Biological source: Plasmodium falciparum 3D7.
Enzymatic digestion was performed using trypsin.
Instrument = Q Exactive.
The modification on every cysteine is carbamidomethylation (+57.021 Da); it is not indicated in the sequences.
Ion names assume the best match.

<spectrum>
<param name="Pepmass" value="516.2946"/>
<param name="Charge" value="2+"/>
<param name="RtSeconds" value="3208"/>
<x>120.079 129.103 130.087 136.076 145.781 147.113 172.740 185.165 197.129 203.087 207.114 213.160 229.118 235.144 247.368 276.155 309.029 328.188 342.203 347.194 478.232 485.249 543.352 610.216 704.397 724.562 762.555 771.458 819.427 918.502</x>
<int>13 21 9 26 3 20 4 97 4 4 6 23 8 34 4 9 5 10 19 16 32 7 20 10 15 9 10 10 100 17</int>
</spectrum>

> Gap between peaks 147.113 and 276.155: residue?
The difference is 129.042, which corresponds to glutamate (E), residue mass 129.043.

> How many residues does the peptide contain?
Number of residues: 9.

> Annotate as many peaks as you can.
{"y7+": 819.43, "a2+": 185.17, "y4+": 478.23, "b2+": 213.16, "y1-H2O+": 129.10, "y1+": 147.11, "internal DLI": 342.20, "y8+": 918.50, "y3+": 347.19, "y6+": 704.40, "b3+": 328.19, "y1-NH3+": 130.09, "y2+": 276.16, "internal DL": 229.12, "internal MA": 203.09}

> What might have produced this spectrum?
IVDLIMAEK
Estimated confidence: near certain, 99%

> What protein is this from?
Structural maintenance of chromosomes protein 3 homolog (PFD0685c, Q8I1U7), residues 492 to 500.

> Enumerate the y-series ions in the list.
y1, y2, y3, y4, y6, y7 and y8.

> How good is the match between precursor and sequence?
Compared with the calculated m/z (516.2939), the error amounts to +1.3 ppm.

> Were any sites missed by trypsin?
No site was missed.